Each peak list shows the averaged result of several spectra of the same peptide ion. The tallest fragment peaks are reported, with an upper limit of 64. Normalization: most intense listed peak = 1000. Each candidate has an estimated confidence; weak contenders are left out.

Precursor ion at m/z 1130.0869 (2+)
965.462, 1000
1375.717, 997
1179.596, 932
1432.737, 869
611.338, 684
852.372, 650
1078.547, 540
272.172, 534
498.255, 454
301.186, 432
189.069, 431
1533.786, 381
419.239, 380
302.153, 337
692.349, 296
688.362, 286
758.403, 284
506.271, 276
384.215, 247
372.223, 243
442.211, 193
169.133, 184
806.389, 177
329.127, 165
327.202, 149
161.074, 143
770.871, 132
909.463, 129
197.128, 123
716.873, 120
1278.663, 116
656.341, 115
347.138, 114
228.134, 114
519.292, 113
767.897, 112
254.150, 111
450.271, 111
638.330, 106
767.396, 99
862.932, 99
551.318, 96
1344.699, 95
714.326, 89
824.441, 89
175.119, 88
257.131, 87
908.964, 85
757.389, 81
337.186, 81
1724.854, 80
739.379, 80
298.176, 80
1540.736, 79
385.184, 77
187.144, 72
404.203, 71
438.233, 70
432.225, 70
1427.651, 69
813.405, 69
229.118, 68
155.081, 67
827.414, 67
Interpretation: PVK[+100.0160]GMLTGPVTILC[+57.0215]WSFPR
Assignment confidence: confident
Modified residues: succinylation on K3 and carbamidomethylation on C14
Calculated mass: 2258.1592 Da
Taxon: Escherichia coli
Residues the ladder does not order: P1-V2, K3-L6
Peak assignments:
965.462, 1000 <y_7>
1375.717, 997 <y_11>
1179.596, 932 <y_9>
1432.737, 869 <y_12>
611.338, 684 <unassigned>
852.372, 650 <y_6>
1078.547, 540 <y_8>
272.172, 534 <y_2>
498.255, 454 <unassigned>
301.186, 432 <unassigned>
189.069, 431 <internal GM>
1533.786, 381 <y_13>
419.239, 380 <y_3>
302.153, 337 <internal GML>
692.349, 296 <y_5>
688.362, 286 <y_11^2>
758.403, 284 <unassigned>
506.271, 276 <y_4>
384.215, 247 <unassigned>
372.223, 243 <unassigned>
442.211, 193 <unassigned>
169.133, 184 <a_2>
806.389, 177 <unassigned>
329.127, 165 <unassigned>
327.202, 149 <unassigned>
161.074, 143 <internal GM-CO>
770.871, 132 <unassigned>
909.463, 129 <y_16-NH3^2>
197.128, 123 <b_2>
716.873, 120 <y_12^2>
1278.663, 116 <y_10>
656.341, 115 <unassigned>
347.138, 114 <unassigned>
228.134, 114 <unassigned>
519.292, 113 <unassigned>
767.897, 112 <y_13^2 isotope>
254.150, 111 <internal GPV>
450.271, 111 <unassigned>
638.330, 106 <unassigned>
767.396, 99 <y_13^2>
862.932, 99 <unassigned>
551.318, 96 <unassigned>
1344.699, 95 <unassigned>
714.326, 89 <unassigned>
824.441, 89 <unassigned>
175.119, 88 <y_1>
257.131, 87 <unassigned>
908.964, 85 <y_16-H2O^2>
757.389, 81 <unassigned>
337.186, 81 <unassigned>
1724.854, 80 <unassigned>
739.379, 80 <unassigned>
298.176, 80 <internal PVT>
1540.736, 79 <unassigned>
385.184, 77 <unassigned>
187.144, 72 <unassigned>
404.203, 71 <unassigned>
438.233, 70 <unassigned>
432.225, 70 <unassigned>
1427.651, 69 <unassigned>
813.405, 69 <unassigned>
229.118, 68 <unassigned>
155.081, 67 <internal GP>
827.414, 67 <unassigned>

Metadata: The sample material stems from Escherichia coli. The peptide ions were fragmented by HCD.